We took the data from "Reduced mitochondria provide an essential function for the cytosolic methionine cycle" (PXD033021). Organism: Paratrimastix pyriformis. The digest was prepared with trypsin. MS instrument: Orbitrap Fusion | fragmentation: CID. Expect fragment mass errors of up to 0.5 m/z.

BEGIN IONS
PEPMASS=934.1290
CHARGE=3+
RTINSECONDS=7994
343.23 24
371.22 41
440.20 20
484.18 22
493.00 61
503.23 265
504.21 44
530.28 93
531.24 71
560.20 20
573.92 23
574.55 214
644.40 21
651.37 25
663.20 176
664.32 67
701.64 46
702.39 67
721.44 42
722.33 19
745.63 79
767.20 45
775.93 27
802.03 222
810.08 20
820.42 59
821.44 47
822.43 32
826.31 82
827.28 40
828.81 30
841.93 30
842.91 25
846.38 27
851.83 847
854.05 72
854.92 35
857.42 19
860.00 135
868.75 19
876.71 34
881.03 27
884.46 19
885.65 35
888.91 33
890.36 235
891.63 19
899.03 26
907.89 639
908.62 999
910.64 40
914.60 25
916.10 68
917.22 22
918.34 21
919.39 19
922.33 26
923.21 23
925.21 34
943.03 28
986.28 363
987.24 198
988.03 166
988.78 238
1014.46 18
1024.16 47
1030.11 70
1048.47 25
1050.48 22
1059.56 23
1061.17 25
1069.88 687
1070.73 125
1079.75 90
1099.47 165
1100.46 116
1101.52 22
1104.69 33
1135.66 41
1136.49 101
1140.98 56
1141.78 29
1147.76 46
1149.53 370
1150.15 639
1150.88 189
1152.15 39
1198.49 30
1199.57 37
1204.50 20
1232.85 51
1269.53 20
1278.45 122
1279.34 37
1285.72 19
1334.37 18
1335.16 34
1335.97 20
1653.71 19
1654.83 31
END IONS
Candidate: (+229.16)-ALVEADRYPGTSLVIC(+57.02)YC(+57.02)PC(+57.02)IN (0.99)
Molecular formula: C119[13C]4H195N30[15N]O37S3 | Cleavages seen: 11 of 21 | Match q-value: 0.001 | Protein match: Pyruvate:ferredoxin oxidoreductase (PAPYR_13313, A0ABQ8U3Y7) | Position in protein: 26-47 | Protein's organism: Paratrimastix pyriformis | Observed mass: 2799.365 Da | Order not fixed by the main ion series: A1-E4, A5-Y8, P9-G10, T11-S12, P19-C20, I21-N22
Fragment annotation:
503.23,y4
504.21,y4+i
574.55,b8²⁺
651.37,b10²⁺
663.20,y5
664.32,y5+i
745.63,b12²⁺
802.03,b13²⁺
826.31,y6
827.28,y6+i
851.83,b14²⁺
907.89,b15²⁺
986.28,y7
1069.88,b17²⁺
1079.75,y18²⁺
1099.47,y8
1100.46,y8+i
1147.76,b8
1149.53,b18²⁺
1198.49,y9
1278.45,b20²⁺
1653.71,y14